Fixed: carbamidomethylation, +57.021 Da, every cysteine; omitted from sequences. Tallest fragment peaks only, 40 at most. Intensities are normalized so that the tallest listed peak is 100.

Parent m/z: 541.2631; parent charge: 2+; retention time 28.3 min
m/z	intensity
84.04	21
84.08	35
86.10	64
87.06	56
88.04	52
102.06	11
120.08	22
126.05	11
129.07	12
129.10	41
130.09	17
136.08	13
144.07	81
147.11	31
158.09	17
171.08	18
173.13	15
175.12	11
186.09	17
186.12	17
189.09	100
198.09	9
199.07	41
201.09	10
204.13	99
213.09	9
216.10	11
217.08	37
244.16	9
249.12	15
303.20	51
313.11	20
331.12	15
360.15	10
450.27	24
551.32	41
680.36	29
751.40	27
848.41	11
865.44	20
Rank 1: DTNAETFVGK
Reliability: very strong, 99%
Could also be: -
Modified residues: none; Elemental formula: C46H72N12O18; Calculated monoisotopic mass: 1080.5088 Da; Precursor mass error: +2.7 ppm; Backbone bonds with an ion: 8 of 9; Protein match: Iron starvation induced protein (ISIP1, B7GA90); Protein positions: 300-309; Protein's organism: Phaeodactylum tricornutum
Peak annotations: y1 at 147.11, y2 at 204.13, y3 at 303.20, y4 at 450.27, y5 at 551.32, y6 at 680.36, y7 at 751.40, y8 at 865.44, b2 at 217.08, b3 at 331.12, y1-H2O at 129.10, y1-NH3 at 130.09, y2-H2O at 186.12, y8-NH3 at 848.41, b2-H2O at 199.07, b3-H2O at 313.11, a1 at 88.04, a2 at 189.09, int. NA-CO at 158.09, int. NA at 186.09, int. TN-H2O at 198.09, int. AE at 201.09, int. TN at 216.10, int. TF at 249.12, imm(E-H2O) at 84.04, imm(K-NH3) at 84.08, imm(N) at 87.06, imm(E) at 102.06, imm(F) at 120.08

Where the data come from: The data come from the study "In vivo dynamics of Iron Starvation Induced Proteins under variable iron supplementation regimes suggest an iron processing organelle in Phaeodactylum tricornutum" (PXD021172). This sample is of Phaeodactylum tricornutum origin. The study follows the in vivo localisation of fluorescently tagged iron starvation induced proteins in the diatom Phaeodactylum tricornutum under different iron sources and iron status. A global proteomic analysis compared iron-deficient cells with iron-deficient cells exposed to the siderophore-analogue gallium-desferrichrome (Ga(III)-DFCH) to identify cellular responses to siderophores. Sample conditions: material: cells. The protease here was trypsin. Spectra were acquired on Q Exactive Plus.